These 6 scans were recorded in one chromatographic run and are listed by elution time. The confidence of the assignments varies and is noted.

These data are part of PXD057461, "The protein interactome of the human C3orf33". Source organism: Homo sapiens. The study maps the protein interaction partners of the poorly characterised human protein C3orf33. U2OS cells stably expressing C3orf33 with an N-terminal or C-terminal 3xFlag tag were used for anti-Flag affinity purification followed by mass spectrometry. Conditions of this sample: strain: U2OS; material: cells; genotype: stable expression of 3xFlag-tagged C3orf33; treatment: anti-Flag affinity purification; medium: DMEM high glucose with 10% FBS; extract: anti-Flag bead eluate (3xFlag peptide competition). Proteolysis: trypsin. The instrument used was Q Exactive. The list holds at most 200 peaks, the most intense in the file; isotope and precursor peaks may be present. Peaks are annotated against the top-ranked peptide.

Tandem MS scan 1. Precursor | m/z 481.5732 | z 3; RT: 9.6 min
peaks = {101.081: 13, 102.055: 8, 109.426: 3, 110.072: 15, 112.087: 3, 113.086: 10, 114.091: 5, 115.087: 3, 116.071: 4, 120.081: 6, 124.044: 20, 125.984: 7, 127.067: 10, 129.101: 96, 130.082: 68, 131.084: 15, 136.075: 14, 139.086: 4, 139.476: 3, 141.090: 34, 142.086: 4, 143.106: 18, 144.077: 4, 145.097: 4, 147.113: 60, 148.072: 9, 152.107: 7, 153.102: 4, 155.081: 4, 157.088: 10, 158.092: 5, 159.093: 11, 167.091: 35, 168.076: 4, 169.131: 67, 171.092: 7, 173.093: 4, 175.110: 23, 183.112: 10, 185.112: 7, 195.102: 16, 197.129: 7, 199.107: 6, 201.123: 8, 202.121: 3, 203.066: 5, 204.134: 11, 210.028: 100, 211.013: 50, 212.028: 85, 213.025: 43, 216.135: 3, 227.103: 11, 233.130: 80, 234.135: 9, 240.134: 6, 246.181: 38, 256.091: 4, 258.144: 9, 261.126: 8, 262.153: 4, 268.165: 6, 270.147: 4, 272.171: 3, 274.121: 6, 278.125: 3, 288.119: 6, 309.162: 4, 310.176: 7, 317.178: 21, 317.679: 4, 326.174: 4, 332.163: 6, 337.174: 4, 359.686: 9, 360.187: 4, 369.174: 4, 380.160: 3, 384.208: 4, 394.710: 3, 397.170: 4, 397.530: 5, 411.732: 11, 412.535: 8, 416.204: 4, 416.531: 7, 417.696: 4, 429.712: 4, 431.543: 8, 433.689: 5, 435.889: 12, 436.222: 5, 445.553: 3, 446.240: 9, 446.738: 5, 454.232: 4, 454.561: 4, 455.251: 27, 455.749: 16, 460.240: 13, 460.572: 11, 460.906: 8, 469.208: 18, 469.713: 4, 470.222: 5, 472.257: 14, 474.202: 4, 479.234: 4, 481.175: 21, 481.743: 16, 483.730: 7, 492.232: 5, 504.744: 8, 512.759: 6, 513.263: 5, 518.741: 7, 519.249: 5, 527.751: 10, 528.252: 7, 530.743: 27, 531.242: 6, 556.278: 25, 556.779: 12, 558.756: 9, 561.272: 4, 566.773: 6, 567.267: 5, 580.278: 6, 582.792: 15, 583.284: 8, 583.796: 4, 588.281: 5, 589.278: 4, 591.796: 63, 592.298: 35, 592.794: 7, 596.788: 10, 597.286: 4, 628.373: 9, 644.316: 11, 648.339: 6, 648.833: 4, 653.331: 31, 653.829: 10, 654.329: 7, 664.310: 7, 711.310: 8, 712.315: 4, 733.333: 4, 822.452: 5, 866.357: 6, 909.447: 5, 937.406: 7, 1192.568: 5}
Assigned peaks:
y1 +K	147.113
y2 +V	246.181
y5 +RPE	628.373
y6 +H[Carbamidomethyl]	822.452
y6^2	411.732
y7^2 +S	455.251
y8^2 +D	512.759
y9^2 +S	556.278
y10^2 +A	591.796
y11^2 +I	648.339
b2 +M[Oxidation]I	261.126
b3 +A	332.163
y1-H2O	129.101
y7-H2O^2	446.240
y10-H2O^2	582.792
y10-NH3^2	583.284
b2-CH4SO	197.129
b3-CH4SO	268.165
b5-CH4SO	470.222
a2	233.130
p-CH4SO^3	460.240
imm E	102.055
imm H	110.072
imm R-NH3	112.087
a2 iso1	234.135
y7-H2O^2 iso1	446.738
y7^2 iso1	455.749
p-CH4SO^3 iso1	460.572
p-CH4SO^3 iso2	460.906
y8^2 iso1	513.263
y9^2 iso1	556.779
y10^2 iso1	592.298
y10^2 iso2	592.794
Call: M[Oxidation]IASDSH[Carbamidomethyl]RPEVK (prob. 75%); else another sequence or form (prob. 25%)

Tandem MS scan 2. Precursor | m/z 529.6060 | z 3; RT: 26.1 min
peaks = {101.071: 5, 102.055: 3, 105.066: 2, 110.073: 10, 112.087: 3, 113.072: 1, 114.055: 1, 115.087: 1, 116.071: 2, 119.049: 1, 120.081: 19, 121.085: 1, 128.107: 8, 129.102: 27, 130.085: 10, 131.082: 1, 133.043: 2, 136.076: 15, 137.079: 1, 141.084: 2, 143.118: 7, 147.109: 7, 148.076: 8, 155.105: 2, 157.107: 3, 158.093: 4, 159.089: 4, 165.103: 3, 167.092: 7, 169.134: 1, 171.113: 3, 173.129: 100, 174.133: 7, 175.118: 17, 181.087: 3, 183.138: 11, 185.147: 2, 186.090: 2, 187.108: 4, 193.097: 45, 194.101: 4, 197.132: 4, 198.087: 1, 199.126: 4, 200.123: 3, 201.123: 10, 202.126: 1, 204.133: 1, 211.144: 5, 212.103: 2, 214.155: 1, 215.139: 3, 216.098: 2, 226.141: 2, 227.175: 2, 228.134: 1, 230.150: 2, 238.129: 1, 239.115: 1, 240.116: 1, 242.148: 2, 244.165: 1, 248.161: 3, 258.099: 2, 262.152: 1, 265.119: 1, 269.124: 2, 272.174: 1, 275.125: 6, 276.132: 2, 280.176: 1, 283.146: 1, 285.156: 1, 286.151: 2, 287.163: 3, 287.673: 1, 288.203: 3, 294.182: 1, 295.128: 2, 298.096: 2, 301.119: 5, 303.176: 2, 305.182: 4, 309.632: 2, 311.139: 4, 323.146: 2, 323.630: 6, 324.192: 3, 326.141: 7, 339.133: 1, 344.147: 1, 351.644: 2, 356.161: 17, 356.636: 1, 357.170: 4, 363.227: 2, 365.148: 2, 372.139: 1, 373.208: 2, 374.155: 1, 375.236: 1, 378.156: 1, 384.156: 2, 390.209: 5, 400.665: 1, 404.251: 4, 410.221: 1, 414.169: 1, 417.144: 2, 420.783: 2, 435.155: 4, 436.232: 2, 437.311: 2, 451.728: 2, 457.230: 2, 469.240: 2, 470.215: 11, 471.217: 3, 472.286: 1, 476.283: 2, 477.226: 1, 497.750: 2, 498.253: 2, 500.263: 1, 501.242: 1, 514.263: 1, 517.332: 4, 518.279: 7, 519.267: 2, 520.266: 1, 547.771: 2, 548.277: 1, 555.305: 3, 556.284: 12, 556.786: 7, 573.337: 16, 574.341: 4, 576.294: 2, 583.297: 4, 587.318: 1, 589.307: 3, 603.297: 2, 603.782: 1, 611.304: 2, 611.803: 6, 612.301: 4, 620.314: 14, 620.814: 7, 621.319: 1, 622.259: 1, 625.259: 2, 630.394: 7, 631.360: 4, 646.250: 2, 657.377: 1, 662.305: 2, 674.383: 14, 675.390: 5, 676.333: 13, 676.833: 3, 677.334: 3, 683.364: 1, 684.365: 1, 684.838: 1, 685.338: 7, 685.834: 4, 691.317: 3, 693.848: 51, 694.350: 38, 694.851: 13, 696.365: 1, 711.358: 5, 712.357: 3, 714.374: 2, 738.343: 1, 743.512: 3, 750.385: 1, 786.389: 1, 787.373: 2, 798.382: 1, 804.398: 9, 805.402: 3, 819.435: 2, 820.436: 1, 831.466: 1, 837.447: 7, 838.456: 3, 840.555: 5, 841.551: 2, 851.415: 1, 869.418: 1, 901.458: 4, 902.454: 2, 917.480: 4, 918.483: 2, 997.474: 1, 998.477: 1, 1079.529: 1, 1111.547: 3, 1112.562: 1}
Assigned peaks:
y1 +R	175.118
y2 +Q	303.176
y3 +S	390.209
y5 +AQ	589.307
y6 +S	676.333
y7 +Q	804.398
y8 +I	917.480
y9 +H[Carbamidomethyl]	1111.547
y9^2	556.284
y10^2 +Q	620.314
y11^2 +F	693.848
y12^2 +I	750.385
b2 +SI	201.123
y1-H2O	157.107
y1-NH3	158.093
y2-NH3	286.151
y4-H2O	500.263
y4-NH3	501.242
y7-H2O	786.389
y7-NH3	787.373
y9-NH3^2	547.771
y10-H2O^2	611.304
y10-NH3^2	611.803
y11-H2O^2	684.838
y11-NH3^2	685.338
a2	173.129
internal QS-H2O	198.087
internal IQ-CO	214.155
internal QS	216.098
internal IQ	242.148
internal FQ	276.132
internal QH[Carbamidomethyl]	323.146
internal QH[Carbamidomethyl]I	436.232
internal FQH[Carbamidomethyl]	470.215
internal IFQH[Carbamidomethyl]	583.297
imm Q	101.071
imm H	110.073
imm R-NH3	112.087
imm F	120.081
imm F iso1	121.085
a2 iso1	174.133
b2 iso1	202.126
internal FQH[Carbamidomethyl] iso1	471.217
y9-NH3^2 iso1	548.277
y9^2 iso1	556.786
y10-NH3^2 iso1	612.301
y10^2 iso1	620.814
y10^2 iso2	621.319
y6 iso1	677.334
y11-NH3^2 iso1	685.834
y11^2 iso1	694.350
y11^2 iso2	694.851
y7 iso1	805.402
y8 iso1	918.483
Call: SIFQH[Carbamidomethyl]IQSAQSQR (prob. 90%)
Monoisotopic mass: 1585.7961 Da | Order not fixed by the main ion series: A9-Q10

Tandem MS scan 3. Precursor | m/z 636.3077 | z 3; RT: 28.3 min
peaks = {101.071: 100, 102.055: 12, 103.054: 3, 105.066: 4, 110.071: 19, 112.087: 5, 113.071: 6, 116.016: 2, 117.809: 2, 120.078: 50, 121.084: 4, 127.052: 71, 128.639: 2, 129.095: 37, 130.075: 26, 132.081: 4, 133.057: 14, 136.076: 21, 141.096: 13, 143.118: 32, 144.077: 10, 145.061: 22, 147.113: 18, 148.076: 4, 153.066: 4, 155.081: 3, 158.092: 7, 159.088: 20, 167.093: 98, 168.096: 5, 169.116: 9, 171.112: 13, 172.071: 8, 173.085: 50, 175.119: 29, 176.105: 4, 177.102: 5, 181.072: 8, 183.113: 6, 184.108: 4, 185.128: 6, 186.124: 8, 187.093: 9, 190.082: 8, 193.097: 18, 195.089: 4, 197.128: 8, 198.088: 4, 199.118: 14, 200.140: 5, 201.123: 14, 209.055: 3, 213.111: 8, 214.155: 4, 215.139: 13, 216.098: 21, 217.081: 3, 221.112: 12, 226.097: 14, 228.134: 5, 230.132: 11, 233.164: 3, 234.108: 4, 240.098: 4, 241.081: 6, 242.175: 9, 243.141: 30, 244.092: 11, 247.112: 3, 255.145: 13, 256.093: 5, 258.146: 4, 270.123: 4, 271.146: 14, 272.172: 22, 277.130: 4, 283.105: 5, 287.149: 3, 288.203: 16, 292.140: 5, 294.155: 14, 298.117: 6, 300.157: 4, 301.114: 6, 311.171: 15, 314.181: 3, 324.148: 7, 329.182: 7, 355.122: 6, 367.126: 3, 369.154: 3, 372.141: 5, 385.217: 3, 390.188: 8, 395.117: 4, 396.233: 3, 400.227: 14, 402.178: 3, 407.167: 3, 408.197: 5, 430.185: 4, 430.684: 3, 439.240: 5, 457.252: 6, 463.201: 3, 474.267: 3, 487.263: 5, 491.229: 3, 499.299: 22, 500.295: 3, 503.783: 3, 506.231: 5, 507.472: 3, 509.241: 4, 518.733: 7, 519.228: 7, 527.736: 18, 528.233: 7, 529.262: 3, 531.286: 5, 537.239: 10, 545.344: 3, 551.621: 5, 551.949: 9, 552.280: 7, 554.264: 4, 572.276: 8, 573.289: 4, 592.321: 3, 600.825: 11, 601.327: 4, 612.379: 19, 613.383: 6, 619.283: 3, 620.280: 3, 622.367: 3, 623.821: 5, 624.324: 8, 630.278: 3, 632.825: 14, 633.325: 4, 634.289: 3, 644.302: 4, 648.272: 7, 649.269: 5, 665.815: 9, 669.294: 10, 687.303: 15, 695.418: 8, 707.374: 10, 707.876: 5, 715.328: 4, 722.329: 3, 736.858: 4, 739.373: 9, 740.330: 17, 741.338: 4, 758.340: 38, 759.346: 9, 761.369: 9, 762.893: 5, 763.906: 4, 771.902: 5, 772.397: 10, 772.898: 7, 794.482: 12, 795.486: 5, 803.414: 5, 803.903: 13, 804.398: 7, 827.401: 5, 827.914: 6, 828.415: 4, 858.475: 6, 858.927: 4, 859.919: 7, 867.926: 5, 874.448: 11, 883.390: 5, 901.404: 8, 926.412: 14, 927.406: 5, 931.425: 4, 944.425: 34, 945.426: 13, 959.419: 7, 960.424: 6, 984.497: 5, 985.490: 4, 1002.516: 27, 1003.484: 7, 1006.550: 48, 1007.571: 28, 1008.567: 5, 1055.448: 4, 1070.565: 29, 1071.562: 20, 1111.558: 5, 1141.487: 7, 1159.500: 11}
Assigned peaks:
y1 +R	175.119
y2 +P	272.172
y3 +Q	400.227
y4 +V	499.299
y5 +L	612.379
y7 +VM[Oxidation]	858.475
y8^2 +D	487.263
y9 +P	1070.565
y10^2 +H[Carbamidomethyl]	632.825
y12^2 +NV	739.373
y13^2 +E	803.903
y14^2 +Q	867.926
b3 +GDQ	301.114
b11^2	648.272
y1-NH3	158.092
y2-NH3	255.145
y6-CH4SO	695.418
y7-CH4SO	794.482
y10-CH4SO^2	600.825
y10-H2O^2	623.821
y10-NH3^2	624.324
y13-CH4SO^2	771.902
y14-H2O^2	858.927
b3-H2O	283.105
a2	145.061
imm Q	101.071
imm E	102.055
imm H	110.071
imm R-NH3	112.087
y10-CH4SO^2 iso1	601.327
y5 iso1	613.383
y10^2 iso1	633.325
y7-CH4SO iso1	795.486
y13^2 iso1	804.398
y9 iso1	1071.562
Call: GDQENVH[Carbamidomethyl]PDVM[Oxidation]LVQPR (prob. 75%); else another sequence or form (prob. 25%)

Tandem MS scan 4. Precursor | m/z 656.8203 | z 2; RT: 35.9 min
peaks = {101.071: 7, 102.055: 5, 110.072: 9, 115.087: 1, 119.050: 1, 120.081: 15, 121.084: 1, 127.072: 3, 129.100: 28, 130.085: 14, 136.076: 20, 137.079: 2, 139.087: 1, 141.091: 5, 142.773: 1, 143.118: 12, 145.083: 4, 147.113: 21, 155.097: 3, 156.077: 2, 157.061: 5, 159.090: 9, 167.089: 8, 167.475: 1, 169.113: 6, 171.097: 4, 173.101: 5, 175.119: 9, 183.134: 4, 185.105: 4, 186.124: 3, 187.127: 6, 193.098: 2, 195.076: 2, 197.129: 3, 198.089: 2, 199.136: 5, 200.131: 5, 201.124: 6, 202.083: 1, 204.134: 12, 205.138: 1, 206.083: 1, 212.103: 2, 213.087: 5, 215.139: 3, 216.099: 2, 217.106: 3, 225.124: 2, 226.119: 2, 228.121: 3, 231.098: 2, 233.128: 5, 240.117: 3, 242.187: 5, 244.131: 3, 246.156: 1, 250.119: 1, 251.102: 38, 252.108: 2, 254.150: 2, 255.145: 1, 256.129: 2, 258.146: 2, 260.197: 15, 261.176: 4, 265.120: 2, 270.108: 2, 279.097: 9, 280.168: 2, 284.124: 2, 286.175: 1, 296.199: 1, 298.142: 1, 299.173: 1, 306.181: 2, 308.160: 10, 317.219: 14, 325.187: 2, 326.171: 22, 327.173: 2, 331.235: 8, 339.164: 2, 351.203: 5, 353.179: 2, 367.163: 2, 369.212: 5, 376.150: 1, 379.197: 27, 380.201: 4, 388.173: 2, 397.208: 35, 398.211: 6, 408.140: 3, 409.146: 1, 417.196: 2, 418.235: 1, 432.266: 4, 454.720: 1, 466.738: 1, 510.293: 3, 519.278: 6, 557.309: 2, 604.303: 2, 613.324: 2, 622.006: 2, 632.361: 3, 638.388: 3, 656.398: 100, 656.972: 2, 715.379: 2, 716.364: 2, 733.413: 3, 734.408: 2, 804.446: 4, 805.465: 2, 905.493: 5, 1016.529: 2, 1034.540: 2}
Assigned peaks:
y1 +K	147.113
y2 +I	260.197
y4 +SD[Carbamidomethyl]	519.278
y5 +L	632.361
y6 +T	733.413
y7 +A	804.446
y8 +T	905.493
y9 +E	1034.540
b2 +DY	279.097
b3 +E	408.140
y1-NH3	130.085
y2-H2O	242.187
y9-H2O	1016.529
a2	251.102
internal ATL	286.175
imm E	102.055
imm Y	136.076
imm Y iso1	137.079
a2 iso1	252.108
b3 iso1	409.146
Call: DYETATLSD[Carbamidomethyl]IK (prob. 40%); else another sequence or form (prob. 60%)

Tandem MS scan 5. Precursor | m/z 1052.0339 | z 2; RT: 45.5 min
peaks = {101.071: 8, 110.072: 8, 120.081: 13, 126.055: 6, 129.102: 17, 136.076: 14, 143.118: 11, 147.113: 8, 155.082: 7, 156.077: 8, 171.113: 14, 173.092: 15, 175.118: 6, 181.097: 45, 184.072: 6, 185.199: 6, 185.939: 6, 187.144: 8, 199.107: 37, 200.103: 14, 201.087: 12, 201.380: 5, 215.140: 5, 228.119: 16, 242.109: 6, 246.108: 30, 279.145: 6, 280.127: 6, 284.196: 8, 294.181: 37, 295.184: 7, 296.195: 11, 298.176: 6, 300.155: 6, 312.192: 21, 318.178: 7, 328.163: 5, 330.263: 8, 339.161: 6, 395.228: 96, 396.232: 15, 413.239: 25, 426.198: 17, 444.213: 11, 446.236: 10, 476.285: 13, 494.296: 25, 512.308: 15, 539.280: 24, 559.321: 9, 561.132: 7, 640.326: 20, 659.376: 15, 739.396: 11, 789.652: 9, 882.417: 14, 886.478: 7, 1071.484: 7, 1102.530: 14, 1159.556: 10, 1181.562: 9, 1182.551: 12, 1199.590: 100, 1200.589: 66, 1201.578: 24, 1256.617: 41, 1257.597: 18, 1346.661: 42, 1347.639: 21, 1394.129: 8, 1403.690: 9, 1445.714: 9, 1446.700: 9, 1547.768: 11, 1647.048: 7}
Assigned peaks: none made
Call: no peptide assigned

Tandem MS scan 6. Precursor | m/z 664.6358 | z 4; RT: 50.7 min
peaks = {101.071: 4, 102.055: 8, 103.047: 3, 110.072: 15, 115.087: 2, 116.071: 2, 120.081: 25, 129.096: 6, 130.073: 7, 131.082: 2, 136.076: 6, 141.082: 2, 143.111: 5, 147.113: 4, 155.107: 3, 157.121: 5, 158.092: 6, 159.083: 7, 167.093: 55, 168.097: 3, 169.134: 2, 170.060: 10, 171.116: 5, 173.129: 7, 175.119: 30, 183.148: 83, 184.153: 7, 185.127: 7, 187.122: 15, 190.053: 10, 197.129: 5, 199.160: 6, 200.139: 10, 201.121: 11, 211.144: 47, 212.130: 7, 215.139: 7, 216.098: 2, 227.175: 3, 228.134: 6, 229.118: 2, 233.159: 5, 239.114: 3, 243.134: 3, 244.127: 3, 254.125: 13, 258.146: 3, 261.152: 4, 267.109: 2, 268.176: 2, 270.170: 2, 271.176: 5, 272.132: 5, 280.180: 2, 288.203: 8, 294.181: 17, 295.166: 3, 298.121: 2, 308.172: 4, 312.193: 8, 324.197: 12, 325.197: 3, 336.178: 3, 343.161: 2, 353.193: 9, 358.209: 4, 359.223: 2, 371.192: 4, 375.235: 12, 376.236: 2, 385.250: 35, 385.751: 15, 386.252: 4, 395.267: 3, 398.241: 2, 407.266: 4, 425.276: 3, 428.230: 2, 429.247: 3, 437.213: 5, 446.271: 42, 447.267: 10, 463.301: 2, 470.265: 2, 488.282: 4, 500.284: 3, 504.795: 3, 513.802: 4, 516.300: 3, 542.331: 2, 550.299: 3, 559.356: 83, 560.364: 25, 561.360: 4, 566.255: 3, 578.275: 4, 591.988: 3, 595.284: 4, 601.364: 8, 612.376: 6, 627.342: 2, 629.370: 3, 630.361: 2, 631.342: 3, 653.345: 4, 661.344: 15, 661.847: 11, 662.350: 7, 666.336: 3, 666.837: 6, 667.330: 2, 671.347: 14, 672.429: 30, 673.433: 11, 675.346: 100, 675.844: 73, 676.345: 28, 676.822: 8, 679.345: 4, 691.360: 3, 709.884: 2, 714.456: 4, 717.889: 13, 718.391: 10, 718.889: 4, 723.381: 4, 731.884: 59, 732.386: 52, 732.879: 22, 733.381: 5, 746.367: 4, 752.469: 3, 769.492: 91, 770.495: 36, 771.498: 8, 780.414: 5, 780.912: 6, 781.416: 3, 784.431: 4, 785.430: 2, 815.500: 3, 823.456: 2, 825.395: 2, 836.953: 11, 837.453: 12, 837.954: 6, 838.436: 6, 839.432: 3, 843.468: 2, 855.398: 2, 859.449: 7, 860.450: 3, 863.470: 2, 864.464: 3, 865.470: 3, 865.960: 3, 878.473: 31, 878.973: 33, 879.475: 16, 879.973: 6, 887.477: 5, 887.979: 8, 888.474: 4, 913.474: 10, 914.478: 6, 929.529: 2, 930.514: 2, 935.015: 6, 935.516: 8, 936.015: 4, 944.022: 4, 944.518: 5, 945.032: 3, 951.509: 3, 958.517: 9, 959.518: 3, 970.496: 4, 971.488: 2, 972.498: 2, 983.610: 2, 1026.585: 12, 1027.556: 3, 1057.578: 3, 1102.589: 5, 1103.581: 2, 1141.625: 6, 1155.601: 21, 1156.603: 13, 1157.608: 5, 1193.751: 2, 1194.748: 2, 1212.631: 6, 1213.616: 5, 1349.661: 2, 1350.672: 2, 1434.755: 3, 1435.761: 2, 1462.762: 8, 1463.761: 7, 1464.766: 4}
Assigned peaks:
y1 +R	175.119
y2 +L	288.203
y3 +S	375.235
y4 +A	446.271
y5 +I	559.356
y5^2	280.180
y7 +PI	769.492
y7^2	385.250
y11	1193.751
b4	500.284
b6 +NG	671.347
b6^2	336.178
b7 +L	784.431
b8 +E	913.474
b10 +IE	1155.601
b11^2 +H[Carbamidomethyl]	675.346
b12 +I	1462.762
b12^2	731.884
b13^2 +P	780.414
b14^2 +I	836.953
b15^2 +T	887.477
b15^3	591.988
b16^2 +L	944.022
y1-NH3	158.092
y2-NH3	271.176
y3-NH3	358.209
y4-NH3	429.247
y5-NH3	542.331
y7-NH3	752.469
b11-H2O^2	666.336
b15-H2O^2	878.473
b16-H2O^2	935.015
internal SL-CO	173.129
internal IP-CO	183.148
internal IA	185.127
internal IT-H2O	197.129
internal SL	201.121
internal IP	211.144
internal IT	215.139
internal II	227.175
internal LE	243.134
internal PIT-H2O	294.181
internal H[Carbamidomethyl]I	308.172
internal PIT	312.193
internal PIIA	395.267
internal IPIT	425.276
internal IEH[Carbamidomethyl]	437.213
internal IEH[Carbamidomethyl]I	550.299
internal EIEH[Carbamidomethyl]	566.255
imm E	102.055
imm H	110.072
internal IP-CO iso1	184.153
y3 iso1	376.236
y7^2 iso1	385.751
y7^2 iso2	386.252
y5 iso1	560.364
b11^2 iso1	675.844
b11^2 iso2	676.345
b12^2 iso1	732.386
y7 iso1	770.495
y7 iso2	771.498
b13^2 iso1	780.912
b13^2 iso2	781.416
b7 iso1	785.430
b14^2 iso1	837.453
b14^2 iso2	837.954
b15-H2O^2 iso1	878.973
b15-H2O^2 iso2	879.475
b15-H2O^2 iso3	879.973
b15^2 iso1	887.979
b15^2 iso2	888.474
b8 iso1	914.478
b16-H2O^2 iso1	935.516
b16-H2O^2 iso2	936.015
b16^2 iso1	944.518
b10 iso1	1156.603
b10 iso2	1157.608
y11 iso1	1194.748
b12 iso1	1463.761
b12 iso2	1464.766
Call: RITENGLEIEH[Carbamidomethyl]IPITLPIIASLR (prob. 70%); else another sequence or form (prob. 30%)